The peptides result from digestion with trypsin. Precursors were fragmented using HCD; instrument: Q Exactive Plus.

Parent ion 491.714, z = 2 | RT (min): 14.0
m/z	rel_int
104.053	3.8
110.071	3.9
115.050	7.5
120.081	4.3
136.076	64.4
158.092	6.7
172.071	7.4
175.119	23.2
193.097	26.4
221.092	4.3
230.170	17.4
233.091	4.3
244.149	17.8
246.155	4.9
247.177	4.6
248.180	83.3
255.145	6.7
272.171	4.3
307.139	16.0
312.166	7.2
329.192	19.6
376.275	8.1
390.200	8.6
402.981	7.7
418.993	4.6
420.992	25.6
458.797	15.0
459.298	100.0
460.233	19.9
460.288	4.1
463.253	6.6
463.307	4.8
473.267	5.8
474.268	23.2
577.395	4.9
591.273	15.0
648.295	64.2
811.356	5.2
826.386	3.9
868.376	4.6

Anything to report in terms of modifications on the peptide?
No, nothing to report.

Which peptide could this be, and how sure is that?
GGGYGMMGPR
Confidence in the match: confident, 99%

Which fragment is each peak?
imm(M) 104.053
b2 115.050
imm(Y) 136.076
y1-NH3 158.092
b3 172.071
y1 175.119
y2-NH3 255.145
y2 272.171
y3-NH3 312.166
y3 329.192
y4 460.233
y5 591.273
y6 648.295
y7 811.356
y8 868.376

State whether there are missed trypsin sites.
No, none.

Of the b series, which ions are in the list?
b2 and b3.

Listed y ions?
y1, y2, y3, y4, y5, y6, y7 and y8.